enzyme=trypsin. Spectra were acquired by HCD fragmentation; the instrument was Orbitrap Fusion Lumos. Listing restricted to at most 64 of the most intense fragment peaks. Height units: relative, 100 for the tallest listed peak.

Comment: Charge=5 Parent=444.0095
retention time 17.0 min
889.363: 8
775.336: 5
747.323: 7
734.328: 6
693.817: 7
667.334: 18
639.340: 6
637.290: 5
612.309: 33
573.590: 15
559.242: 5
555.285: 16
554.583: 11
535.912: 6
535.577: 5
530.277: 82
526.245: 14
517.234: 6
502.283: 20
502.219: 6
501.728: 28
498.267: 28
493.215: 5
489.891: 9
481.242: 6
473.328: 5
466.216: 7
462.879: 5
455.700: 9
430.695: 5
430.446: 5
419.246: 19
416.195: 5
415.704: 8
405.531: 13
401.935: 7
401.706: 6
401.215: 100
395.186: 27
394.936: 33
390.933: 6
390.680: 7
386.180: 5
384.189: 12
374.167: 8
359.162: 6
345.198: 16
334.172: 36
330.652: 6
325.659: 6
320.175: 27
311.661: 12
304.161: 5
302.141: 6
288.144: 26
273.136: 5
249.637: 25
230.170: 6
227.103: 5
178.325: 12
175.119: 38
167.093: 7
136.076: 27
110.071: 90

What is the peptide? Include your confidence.
[+229.1629]-DGQHYGDDRHGHGGPPER
Certainty: 99%
Alternatives: nothing close

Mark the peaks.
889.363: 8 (none)
775.336: 5 (none)
747.323: 7 (none)
734.328: 6 (b11 2+)
693.817: 7 (y13 2+)
667.334: 18 (b4)
639.340: 6 (a4)
637.290: 5 (b9 2+)
612.309: 33 (y6)
573.590: 15 (b14 3+)
559.242: 5 (b8 2+)
555.285: 16 (y5)
554.583: 11 (b13 3+)
535.912: 6 (b12 3+ M+1)
535.577: 5 (b12 3+)
530.277: 82 (b3)
526.245: 14 (none)
517.234: 6 (y14 3+)
502.283: 20 (a3)
502.219: 6 (none)
501.728: 28 (b7 2+)
498.267: 28 (y4)
493.215: 5 (b7-NH3 2+)
489.891: 9 (b11 3+)
481.242: 6 (y4-NH3)
473.328: 5 (none)
466.216: 7 (internal DRHG)
462.879: 5 (y13 3+)
455.700: 9 (none)
430.695: 5 (none)
430.446: 5 (none)
419.246: 19 (none)
416.195: 5 (none)
415.704: 8 (b5 2+)
405.531: 13 (y11 3+)
401.935: 7 (none)
401.706: 6 (none)
401.215: 100 (y3)
395.186: 27 (y8-NH3 2+)
394.936: 33 (none)
390.933: 6 (none)
390.680: 7 (none)
386.180: 5 (none)
384.189: 12 (y3-NH3)
374.167: 8 (none)
359.162: 6 (none)
345.198: 16 (b1)
334.172: 36 (b4 2+)
330.652: 6 (none)
325.659: 6 (b4-NH3 2+)
320.175: 27 (none)
311.661: 12 (none)
304.161: 5 (y2)
302.141: 6 (none)
288.144: 26 (none)
273.136: 5 (none)
249.637: 25 (y4 2+)
230.170: 6 (tag ion)
227.103: 5 (internal PE)
178.325: 12 (none)
175.119: 38 (y1)
167.093: 7 (none)
136.076: 27 (imm Y)
110.071: 90 (imm H)

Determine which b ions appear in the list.
b1, b3, b4, b5, b7, b8, b9, b11, b12, b13 and b14.

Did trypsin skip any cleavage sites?
The enzyme failed to cut after R9, giving a count of 1.